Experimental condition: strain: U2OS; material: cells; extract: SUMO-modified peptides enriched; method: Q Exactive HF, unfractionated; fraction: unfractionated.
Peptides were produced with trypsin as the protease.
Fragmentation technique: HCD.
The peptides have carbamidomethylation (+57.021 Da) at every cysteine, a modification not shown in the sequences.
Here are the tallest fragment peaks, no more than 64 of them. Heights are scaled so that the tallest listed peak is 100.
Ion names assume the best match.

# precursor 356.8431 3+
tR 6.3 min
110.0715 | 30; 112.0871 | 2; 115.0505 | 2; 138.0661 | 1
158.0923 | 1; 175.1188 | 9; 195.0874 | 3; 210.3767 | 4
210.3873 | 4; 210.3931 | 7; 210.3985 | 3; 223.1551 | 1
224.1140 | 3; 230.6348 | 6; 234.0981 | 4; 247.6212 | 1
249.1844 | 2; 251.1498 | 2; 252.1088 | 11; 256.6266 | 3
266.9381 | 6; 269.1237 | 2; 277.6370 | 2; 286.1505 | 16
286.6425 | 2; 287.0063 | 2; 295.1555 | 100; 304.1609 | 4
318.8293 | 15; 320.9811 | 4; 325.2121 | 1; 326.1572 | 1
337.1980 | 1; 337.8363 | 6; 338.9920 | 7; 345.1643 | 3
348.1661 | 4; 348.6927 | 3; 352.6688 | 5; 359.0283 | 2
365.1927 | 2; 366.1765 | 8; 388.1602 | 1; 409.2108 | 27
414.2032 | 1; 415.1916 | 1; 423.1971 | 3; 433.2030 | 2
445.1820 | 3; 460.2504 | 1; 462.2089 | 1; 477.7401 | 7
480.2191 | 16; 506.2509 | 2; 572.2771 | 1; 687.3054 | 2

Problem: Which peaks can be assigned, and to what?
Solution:
imm H	110.0715
imm R-NH3	112.0871
b2	115.0505
y1-NH3	158.0923
y1	175.1188
int. GH	195.0874
int. HL-CO	223.1551
a3	224.1140
y3^2	230.6348
b3-H2O	234.0981
int. HL	251.1498
b3	252.1088
y2-H2O	286.1505
y4-NH3^2	286.6425
y4^2	295.1555
y2	304.1609
y7^3	318.8293
a4	337.1980
y8^3	337.8363
y5^2	352.6688
b4	365.1927
int. HLD	366.1765
y6^2	409.2108
int. ERE	415.1916
int. GHLD	423.1971
b5-H2O	462.2089
y7^2	477.7401
b5	480.2191
y8^2	506.2509
y4-NH3	572.2771
y5-NH3	687.3054

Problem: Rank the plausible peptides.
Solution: GGHLDERER
P(correct): 0.99
Alternatives: n/a